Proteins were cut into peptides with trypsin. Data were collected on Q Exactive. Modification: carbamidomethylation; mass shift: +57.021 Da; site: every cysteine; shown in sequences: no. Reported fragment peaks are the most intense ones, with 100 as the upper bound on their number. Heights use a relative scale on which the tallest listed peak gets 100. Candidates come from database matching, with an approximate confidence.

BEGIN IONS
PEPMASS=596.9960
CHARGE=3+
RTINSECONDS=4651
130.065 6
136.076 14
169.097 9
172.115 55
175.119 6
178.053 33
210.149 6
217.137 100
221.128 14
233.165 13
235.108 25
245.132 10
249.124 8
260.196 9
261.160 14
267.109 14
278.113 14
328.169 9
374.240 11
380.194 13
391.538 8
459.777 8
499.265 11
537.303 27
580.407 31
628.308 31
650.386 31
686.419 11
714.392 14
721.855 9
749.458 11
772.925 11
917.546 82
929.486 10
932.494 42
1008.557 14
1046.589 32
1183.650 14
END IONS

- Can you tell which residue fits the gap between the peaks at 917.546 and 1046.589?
  The residue matching the gap of 129.043 is glutamate (E), residue mass 129.043.

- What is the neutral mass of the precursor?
  It comes to 1787.966 Da, via (m/z − 1.00728) × 3.

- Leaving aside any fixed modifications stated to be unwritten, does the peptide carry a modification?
  No modifications to list.

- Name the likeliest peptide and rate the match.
  MLTFLHEPAVLYNLK
Assignment confidence: 99%
Alternative assignments: n/a

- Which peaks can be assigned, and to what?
  m/z 217.137: a2
m/z 917.546: y8
m/z 1046.589: y9
m/z 650.386: y5
m/z 537.303: y4
m/z 136.076: imm(Y)
m/z 267.109: int. HE
m/z 261.160: int. FL
m/z 278.113: int. YN
m/z 1183.650: y10
m/z 221.128: int. TF-CO
m/z 380.194: int. LHE
m/z 233.165: int. FL-CO
m/z 499.265: int. TFLH
m/z 772.925: y13++
m/z 374.240: y3
m/z 749.458: y6
m/z 245.132: b2
m/z 328.169: b3-H2O
m/z 169.097: int. PA
m/z 260.196: y2
m/z 249.124: int. TF

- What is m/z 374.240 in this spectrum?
  The ion at m/z 374.240 is y3, corresponding to the last 3 residues (NLK), charge 1+.

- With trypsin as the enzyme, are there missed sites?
  Zero missed sites.

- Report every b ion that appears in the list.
  b2.

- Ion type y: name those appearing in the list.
  y2, y3, y4, y5, y6, y8, y9, y10 and y13.